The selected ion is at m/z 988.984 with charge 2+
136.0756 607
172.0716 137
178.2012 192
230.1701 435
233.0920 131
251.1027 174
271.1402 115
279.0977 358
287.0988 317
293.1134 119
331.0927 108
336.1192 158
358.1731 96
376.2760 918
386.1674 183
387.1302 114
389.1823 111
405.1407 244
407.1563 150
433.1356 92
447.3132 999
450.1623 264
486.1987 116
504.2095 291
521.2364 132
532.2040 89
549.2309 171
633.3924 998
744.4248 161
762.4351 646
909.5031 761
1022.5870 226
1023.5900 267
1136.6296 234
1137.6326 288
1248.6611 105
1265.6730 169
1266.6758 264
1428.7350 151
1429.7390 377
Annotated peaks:
447.3132  y2
633.3924  y3
376.2760  y1
909.5031  y5
762.4351  y4
136.0756  imm(Y)
230.1701  intact tag
279.0977  b2
287.0988  internal DGN
1137.6326  y7 iso1
1023.5900  y6 iso1
450.1623  b4
1136.6296  y7
1022.5870  y6
386.1674  internal DGNV
251.1027  a2
549.2309  b5
1265.6730  y8
744.4248  y4-H2O
336.1192  b3
1428.7350  y9
407.1563  internal YEN
172.0716  internal GN
521.2364  a5
293.1134  internal YE
271.1402  internal GNV
433.1356  b4-NH3
532.2040  b5-NH3
First choice: YDGNVYENLFEWAK[+229.1629] [high]
Mods: a TMT 6/10/11-plex tag on K14; Molecular formula: C90[13C]4H130N19[15N]O27; Cleavages seen: 12 of 13; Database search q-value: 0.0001; Precursor neutral mass: 1975.953 Da

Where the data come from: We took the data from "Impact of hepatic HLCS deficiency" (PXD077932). The sample comes from Mus musculus. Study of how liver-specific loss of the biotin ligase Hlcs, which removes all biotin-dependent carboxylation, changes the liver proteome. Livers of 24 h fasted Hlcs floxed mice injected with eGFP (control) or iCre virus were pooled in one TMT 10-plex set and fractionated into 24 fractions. Sample details: run type: fraction series; material: liver; genotype: Hlcs floxed; time: 24 h fasted; tmt mix: eGFP-injected control and iCre-injected Hlcs liver knockout; fraction: 1. Proteins were digested with trypsin. Precursors were fragmented using HCD; instrument: Orbitrap Fusion Lumos.